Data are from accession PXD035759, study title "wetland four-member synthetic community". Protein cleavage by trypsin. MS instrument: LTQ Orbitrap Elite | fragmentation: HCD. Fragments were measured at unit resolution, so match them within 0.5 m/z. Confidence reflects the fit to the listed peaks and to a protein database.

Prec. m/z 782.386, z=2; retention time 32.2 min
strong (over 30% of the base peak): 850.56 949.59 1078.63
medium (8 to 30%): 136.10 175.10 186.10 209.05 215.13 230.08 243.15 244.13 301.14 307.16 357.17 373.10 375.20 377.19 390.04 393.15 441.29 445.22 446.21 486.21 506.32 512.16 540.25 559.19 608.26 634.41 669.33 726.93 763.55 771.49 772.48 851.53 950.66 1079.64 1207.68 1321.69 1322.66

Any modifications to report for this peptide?
Nope.

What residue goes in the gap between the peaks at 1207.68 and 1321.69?
For a gap of 114.01, the match is asparagine (N), with residue mass 114.04.

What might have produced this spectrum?
LENEEVSEQAFIR - 0.99

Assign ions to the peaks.
- 175.10: y1
- 215.13: a2
- 243.15: b2
- 357.17: b3
- 486.21: b4
- 506.32: y4
- 634.41: y5
- 763.55: y6
- 850.56: y7
- 851.53: y7 isotope
- 949.59: y8
- 950.66: y8 isotope
- 1078.63: y9
- 1079.64: y9 isotope
- 1207.68: y10
- 1321.69: y11
- 1322.66: y11 isotope

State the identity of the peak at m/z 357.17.
m/z 357.17, ion b3, the first 3 residues (LEN), charge 1+.

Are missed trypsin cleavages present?
Zero missed sites.

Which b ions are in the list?
b2, b3 and b4.